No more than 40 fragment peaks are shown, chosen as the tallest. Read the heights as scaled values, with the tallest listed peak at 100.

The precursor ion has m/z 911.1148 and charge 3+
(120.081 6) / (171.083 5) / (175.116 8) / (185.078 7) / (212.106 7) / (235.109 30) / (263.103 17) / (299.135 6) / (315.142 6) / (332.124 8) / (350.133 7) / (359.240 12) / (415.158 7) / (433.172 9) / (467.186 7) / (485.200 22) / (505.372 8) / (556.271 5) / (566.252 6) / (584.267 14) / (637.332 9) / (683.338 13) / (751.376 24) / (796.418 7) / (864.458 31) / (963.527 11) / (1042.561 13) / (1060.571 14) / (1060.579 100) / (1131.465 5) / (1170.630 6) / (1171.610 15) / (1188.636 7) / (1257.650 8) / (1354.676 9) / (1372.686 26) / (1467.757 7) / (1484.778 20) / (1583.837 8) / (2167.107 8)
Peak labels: 175.116 y1 +R | 359.240 y3 +AL | 637.332 y5 +YD | 751.376 y6 +N | 864.458 y7 +L | 963.527 y8 +V | 1060.579 y9 +P | 1188.636 y10 +Q | 1257.650 y11 +S[-18.0106] | 1484.778 y13 +LN | 1583.837 y14 +V | 2167.107 y20 | 263.103 b2 +DF | 350.133 b3 +S | 1042.561 y9-H2O | 1170.630 y10-H2O | 1171.610 y10-NH3 | 1354.676 y12-NH3 | 1467.757 y13-NH3 | 332.124 b3-H2O | 433.172 b4-H2O | 1131.465 b11-NH3 | 235.109 a2 | 299.135 internal PNS | 485.200 internal PNSAD | 584.267 internal PNSADV | 120.081 immonium F
Proposed sequence: DFSTNPNSADVVLNS[-18.0106]QPVLNYDALR
Reliability: very likely
Also possible: none in contention
Molecular formula: C119H183N33O41 | Calculated monoisotopic mass: 2730.3249 Da | Intensity explained: 78% | Bond coverage: 14 of 24 | Precursor neutral mass: 2730.323 Da

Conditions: Digestion was done with trypsin.